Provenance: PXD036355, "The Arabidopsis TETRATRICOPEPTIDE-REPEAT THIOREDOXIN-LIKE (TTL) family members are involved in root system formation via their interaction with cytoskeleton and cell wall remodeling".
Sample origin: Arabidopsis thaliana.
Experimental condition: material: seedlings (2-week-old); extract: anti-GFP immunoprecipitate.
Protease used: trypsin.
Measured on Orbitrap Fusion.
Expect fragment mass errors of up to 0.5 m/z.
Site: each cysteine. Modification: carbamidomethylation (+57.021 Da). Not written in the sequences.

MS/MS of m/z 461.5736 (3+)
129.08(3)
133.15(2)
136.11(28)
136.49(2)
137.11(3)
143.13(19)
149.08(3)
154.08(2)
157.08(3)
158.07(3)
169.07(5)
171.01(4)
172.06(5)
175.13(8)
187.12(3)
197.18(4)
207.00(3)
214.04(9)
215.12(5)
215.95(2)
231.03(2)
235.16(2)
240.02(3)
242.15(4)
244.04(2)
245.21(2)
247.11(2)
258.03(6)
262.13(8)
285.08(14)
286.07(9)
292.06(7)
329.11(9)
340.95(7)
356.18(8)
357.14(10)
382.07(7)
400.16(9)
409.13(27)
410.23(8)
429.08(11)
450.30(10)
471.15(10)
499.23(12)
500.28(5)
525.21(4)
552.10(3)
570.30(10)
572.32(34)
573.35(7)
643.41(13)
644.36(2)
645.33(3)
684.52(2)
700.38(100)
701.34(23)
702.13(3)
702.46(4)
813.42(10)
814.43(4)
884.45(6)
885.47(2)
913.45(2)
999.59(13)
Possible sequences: {"AAAAVDAIGAYFSR": "firm"}
Mods: none
Chemical formula: C62H95N17O19
Calculated mass: 1381.6990 Da
Share of listed intensity explained: 67%
Backbone bonds with an ion: 12 of 13
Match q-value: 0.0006
Fragment annotation:
| m/z | ion |
|---|---|
| 175.13 | y(1) |
| 262.13 | y(2) |
| 409.13 | y(3) |
| 572.32 | y(4) |
| 643.41 | y(5) |
| 700.38 | y(6) |
| 813.42 | y(7) |
| 884.45 | y(8) |
| 999.59 | y(9) |
| 143.13 | b(2) |
| 214.04 | b(3) |
| 285.08 | b(4) |
| 499.23 | b(6) |
| 570.30 | b(7) |
| 157.08 | y(1)-H2O |
| 158.07 | y(1)-NH3 |
| 245.21 | y(2)-NH3 |
| 356.18 | a(5) |
| 136.11 | immonium Y |
| 410.23 | y(3) isotope |
| 573.35 | y(4) isotope |
| 644.36 | y(5) isotope |
| 701.34 | y(6) isotope |
| 814.43 | y(7) isotope |
| 885.47 | y(8) isotope |